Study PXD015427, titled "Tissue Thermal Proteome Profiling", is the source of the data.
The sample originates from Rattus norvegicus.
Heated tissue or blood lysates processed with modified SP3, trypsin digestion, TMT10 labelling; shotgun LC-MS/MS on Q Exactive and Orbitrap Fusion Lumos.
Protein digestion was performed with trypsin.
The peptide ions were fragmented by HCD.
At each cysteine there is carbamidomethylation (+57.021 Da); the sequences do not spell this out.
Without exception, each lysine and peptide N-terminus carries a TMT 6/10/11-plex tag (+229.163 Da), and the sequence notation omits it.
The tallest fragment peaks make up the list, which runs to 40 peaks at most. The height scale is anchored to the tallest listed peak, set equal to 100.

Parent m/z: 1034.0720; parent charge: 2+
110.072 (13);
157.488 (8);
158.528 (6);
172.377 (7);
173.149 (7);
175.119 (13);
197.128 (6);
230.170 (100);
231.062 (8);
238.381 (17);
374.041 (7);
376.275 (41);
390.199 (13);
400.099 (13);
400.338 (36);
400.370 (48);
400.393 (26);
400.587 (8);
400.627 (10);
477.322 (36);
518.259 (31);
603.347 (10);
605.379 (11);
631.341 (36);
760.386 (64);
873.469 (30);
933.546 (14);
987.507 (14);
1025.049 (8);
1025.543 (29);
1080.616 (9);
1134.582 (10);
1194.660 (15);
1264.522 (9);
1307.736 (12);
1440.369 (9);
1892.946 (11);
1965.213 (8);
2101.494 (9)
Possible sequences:
  CQLEINFNTLQTK - 0.99
PTMs: only the fixed ones
Chemical formula: C85[13C]8H153N21[15N]2O27S
Monoisotopic mass: 2066.1236 Da
Precursor mass error: +2.8 ppm
Share of listed intensity explained: 63%
Measured neutral mass: 2066.129 Da
Residues the ladder does not order: N8-L10
Matched peaks: 376.275 is y1 | 477.322 is y2 | 605.379 is y3 | 933.546 is y6 | 1080.616 is y7 | 1194.660 is y8 | 1307.736 is y9 | 390.199 is b1 | 518.259 is b2 | 631.341 is b3 | 760.386 is b4 | 873.469 is b5 | 987.507 is b6 | 1134.582 is b7 | 603.347 is a3 | 1025.049 is prec-H2O^2 | 1025.543 is prec-NH3^2 | 230.170 is tag ion